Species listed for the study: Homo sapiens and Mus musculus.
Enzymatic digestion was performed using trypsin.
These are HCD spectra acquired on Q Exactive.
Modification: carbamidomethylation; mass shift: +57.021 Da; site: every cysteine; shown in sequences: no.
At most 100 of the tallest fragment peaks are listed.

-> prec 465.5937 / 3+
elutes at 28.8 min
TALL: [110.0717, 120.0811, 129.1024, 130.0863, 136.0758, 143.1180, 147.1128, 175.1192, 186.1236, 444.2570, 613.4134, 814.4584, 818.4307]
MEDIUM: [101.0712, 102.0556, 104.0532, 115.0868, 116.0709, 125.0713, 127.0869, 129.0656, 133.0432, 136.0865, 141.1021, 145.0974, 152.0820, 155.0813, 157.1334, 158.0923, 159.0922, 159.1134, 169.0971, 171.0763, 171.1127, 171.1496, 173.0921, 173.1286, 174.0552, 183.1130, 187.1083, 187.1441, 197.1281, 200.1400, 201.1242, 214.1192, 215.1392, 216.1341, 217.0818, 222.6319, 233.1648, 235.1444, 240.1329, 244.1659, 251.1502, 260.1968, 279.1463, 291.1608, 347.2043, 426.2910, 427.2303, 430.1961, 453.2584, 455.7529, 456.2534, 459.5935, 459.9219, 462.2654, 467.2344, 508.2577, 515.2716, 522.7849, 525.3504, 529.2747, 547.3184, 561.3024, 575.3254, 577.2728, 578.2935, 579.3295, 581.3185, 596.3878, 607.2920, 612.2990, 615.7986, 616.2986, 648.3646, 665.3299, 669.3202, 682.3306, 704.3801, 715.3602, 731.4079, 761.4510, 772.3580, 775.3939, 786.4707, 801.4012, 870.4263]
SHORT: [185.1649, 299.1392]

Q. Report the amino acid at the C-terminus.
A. Arginine (R).

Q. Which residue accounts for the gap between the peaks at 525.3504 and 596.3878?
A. They sit 71.0374 apart, and that matches alanine (A) (residue mass 71.0371).

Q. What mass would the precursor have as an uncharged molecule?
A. 1393.759 Da, from (m/z − 1.00728) × 3.

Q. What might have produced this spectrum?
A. RVGIVAW[Dioxidation]HPTAR
How sure: 90%

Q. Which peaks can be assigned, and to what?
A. 175.12 is y1, 347.20 is y3, 444.26 is y4, 222.63 is y4++, 581.32 is y5, 291.16 is y5++, 870.43 is y7, 525.35 is b5, 596.39 is b6, 814.46 is b7, 158.09 is y1-NH3, 427.23 is y4-NH3, 214.12 is y4-NH3++, 561.30 is y10-H2O++, 120.08 is b2-NH3++, 459.59 is parent-H2O+++, 459.92 is parent-NH3+++, 110.07 is imm(H), 159.09 is imm(W)

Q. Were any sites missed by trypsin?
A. Missed sites: 1, after R1.